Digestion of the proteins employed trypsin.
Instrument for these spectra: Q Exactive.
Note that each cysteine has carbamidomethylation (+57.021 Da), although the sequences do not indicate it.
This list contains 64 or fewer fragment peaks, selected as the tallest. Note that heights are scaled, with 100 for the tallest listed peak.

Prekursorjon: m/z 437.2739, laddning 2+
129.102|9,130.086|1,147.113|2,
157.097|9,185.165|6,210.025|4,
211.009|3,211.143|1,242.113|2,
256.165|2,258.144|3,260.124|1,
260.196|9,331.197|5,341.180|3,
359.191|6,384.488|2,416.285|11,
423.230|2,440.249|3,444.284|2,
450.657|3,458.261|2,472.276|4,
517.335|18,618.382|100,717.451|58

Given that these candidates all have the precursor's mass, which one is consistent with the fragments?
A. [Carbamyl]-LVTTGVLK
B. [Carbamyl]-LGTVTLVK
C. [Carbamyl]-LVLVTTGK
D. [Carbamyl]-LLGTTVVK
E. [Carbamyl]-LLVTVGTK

Option A. Looking at matched b and y ions, we get 9 for A, 3 for B, 5 for C, 3 for D and 3 for E.

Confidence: high
Explained peaks:
618.38,y(6)+
717.45,y(7)+
517.34,y(5)+
416.29,y(4)+
157.10,b(1)+
129.10,a(1)+
260.20,y(2)+
359.19,internal VTTG
440.25,b(4)-H2O+
258.14,internal TGV
458.26,b(4)+
147.11,y(1)+
242.11,internal TTG-H2O
256.17,b(2)+
260.12,internal TTG
130.09,y(1)-NH3+